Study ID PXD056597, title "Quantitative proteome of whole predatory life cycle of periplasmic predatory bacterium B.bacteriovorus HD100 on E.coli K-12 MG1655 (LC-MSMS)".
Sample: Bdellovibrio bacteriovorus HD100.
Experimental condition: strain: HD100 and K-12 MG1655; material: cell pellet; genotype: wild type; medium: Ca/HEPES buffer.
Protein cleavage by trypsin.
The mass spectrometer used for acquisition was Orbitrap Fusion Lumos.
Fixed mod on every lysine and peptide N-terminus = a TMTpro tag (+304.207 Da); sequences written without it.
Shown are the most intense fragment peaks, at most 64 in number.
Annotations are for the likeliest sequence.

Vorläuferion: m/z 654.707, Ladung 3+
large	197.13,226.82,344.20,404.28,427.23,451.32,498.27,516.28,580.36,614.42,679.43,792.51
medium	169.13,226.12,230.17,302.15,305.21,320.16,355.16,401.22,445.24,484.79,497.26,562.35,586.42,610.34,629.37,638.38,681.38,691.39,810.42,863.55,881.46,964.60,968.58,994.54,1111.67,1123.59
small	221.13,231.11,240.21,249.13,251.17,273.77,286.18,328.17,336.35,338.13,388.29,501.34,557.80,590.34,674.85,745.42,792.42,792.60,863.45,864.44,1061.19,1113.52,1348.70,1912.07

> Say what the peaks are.
614.42,b3
404.28,b1
881.46,y8
355.16,internal-PQE
681.38,y6
497.26,y4
994.54,y9
810.42,y7
1123.59,y10
586.42,a3
610.34,y5
968.58,b6
305.21,intact tag
674.85,y12^2+
1348.70,y12
792.42,y7-H2O
863.45,y8-H2O
501.34,b2
864.44,y8-NH3

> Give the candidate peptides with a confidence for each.
VPLPQEIAEAIGQHR (99%)